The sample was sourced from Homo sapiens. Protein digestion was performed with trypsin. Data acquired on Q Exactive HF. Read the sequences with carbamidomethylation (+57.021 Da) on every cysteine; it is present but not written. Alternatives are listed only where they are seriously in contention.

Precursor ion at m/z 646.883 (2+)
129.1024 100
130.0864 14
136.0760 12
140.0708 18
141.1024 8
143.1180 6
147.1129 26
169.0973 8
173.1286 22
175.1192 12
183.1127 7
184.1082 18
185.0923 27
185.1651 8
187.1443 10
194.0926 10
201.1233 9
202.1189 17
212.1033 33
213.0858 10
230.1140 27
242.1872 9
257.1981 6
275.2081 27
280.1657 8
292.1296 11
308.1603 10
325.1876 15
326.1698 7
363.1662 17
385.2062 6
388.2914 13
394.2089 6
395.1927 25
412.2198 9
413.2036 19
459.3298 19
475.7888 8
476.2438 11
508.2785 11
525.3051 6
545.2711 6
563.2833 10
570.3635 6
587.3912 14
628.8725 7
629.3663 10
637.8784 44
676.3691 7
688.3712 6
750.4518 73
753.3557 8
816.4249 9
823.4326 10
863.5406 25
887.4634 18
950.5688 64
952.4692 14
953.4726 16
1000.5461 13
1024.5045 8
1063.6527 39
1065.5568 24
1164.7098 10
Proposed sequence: QTLSIYQALKK
Estimated confidence: 99%
Intensity explained: 70%; Backbone bonds with an ion: 10 of 10; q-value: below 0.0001; Protein: Plectin (PLEC, Q15149); Organism: Homo sapiens; Observed mass: 1291.751 Da
Ions assigned:
129.10 y1-H2O
130.09 y1-NH3
136.08 immonium Y
147.11 y1
173.13 int(LS-CO)
183.11 int(LS-H2O)
201.12 int(LS)
202.12 a2
212.10 b2-H2O
213.09 b2-NH3
230.11 b2
242.19 int(LK)
257.20 y2-H2O
275.21 y2
292.13 int(YQ)
325.19 b3-H2O
326.17 b3-NH3
363.17 int(YQA)
388.29 y3
412.22 b4-H2O
413.20 b4-NH3
459.33 y4
475.79 y8++
525.31 b5-H2O
570.36 y5-NH3
587.39 y5
637.88 parent-H2O++
688.37 b6-H2O
750.45 y6
816.42 b7-H2O
863.54 y7
887.46 b8-H2O
950.57 y8
1000.55 b9-H2O
1063.65 y9
1164.71 y10